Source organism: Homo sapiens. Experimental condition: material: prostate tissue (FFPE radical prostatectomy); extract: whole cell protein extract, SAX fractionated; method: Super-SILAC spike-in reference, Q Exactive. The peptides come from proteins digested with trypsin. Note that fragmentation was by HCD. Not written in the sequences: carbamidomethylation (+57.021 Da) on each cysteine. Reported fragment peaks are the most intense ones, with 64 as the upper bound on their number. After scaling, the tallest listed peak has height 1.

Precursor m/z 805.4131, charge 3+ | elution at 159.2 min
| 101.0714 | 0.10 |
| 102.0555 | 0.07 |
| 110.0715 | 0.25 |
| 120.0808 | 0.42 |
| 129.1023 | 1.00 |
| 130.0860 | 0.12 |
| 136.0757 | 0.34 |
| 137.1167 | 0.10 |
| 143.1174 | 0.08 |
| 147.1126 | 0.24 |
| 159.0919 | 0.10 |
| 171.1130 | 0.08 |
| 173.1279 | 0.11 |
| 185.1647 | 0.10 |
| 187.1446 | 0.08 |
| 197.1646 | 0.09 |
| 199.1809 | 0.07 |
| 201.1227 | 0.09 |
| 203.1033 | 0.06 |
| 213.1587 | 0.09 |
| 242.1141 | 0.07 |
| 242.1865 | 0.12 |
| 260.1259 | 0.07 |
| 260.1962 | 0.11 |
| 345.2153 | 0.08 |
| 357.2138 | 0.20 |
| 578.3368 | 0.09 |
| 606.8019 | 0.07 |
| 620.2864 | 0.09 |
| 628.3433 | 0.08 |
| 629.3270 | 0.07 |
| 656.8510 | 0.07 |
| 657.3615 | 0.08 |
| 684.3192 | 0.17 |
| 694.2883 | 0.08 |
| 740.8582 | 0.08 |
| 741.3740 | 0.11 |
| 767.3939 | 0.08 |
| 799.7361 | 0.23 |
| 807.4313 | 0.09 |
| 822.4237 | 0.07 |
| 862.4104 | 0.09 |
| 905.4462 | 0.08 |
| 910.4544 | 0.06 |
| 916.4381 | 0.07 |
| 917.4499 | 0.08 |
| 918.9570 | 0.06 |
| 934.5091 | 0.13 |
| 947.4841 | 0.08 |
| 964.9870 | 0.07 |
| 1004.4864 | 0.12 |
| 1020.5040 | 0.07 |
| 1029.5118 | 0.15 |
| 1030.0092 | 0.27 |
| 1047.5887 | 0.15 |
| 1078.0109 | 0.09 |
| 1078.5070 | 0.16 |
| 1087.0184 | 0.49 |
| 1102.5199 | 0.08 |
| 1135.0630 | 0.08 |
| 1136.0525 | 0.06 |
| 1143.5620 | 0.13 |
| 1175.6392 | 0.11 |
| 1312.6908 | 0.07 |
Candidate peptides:
1) KIN(deam)ESTQNWHQLENIGNFIK	very high, 98%
Mods: deamidation on N3
Theoretical neutral mass: 2413.2026 Da
Bond coverage: 14 of 19
Organism: Homo sapiens
Residues whose order the peaks leave open: S5-N8, E13-N14, G16-N17
Peak labels:
| 101.0714 | 0.10 | imm Q
| 102.0555 | 0.07 | imm E
| 110.0715 | 0.25 | imm H
| 120.0808 | 0.42 | imm F
| 129.1023 | 1.00 | y1-H2O
| 130.0860 | 0.12 | y1-NH3
| 136.0757 | 0.34 | none
| 137.1167 | 0.10 | none
| 143.1174 | 0.08 | internal-IG-CO
| 147.1126 | 0.24 | y1
| 159.0919 | 0.10 | imm W
| 171.1130 | 0.08 | internal-IG
| 173.1279 | 0.11 | none
| 185.1647 | 0.10 | none
| 187.1446 | 0.08 | none
| 197.1646 | 0.09 | none
| 199.1809 | 0.07 | none
| 201.1227 | 0.09 | none
| 203.1033 | 0.06 | none
| 213.1587 | 0.09 | none
| 242.1141 | 0.07 | none
| 242.1865 | 0.12 | b2
| 260.1259 | 0.07 | none
| 260.1962 | 0.11 | y2
| 345.2153 | 0.08 | none
| 357.2138 | 0.20 | b3
| 578.3368 | 0.09 | y5
| 606.8019 | 0.07 | none
| 620.2864 | 0.09 | b10++
| 628.3433 | 0.08 | none
| 629.3270 | 0.07 | none
| 656.8510 | 0.07 | y11++
| 657.3615 | 0.08 | none
| 684.3192 | 0.17 | b11++
| 694.2883 | 0.08 | none
| 740.8582 | 0.08 | b12++
| 741.3740 | 0.11 | y12-NH3++
| 767.3939 | 0.08 | none
| 799.7361 | 0.23 | p-NH3+++
| 807.4313 | 0.09 | none
| 822.4237 | 0.07 | none
| 862.4104 | 0.09 | b14++
| 905.4462 | 0.08 | none
| 910.4544 | 0.06 | none
| 916.4381 | 0.07 | b8
| 917.4499 | 0.08 | none
| 918.9570 | 0.06 | b15++
| 934.5091 | 0.13 | y8
| 947.4841 | 0.08 | none
| 964.9870 | 0.07 | y16++
| 1004.4864 | 0.12 | b17++
| 1020.5040 | 0.07 | y17-H2O++
| 1029.5118 | 0.15 | y17++
| 1030.0092 | 0.27 | y17++ M+1
| 1047.5887 | 0.15 | y9
| 1078.0109 | 0.09 | b18++
| 1078.5070 | 0.16 | y18-NH3++
| 1087.0184 | 0.49 | y18++
| 1102.5199 | 0.08 | b9
| 1135.0630 | 0.08 | y19-NH3++
| 1136.0525 | 0.06 | none
| 1143.5620 | 0.13 | y19++
| 1175.6392 | 0.11 | y10
| 1312.6908 | 0.07 | y11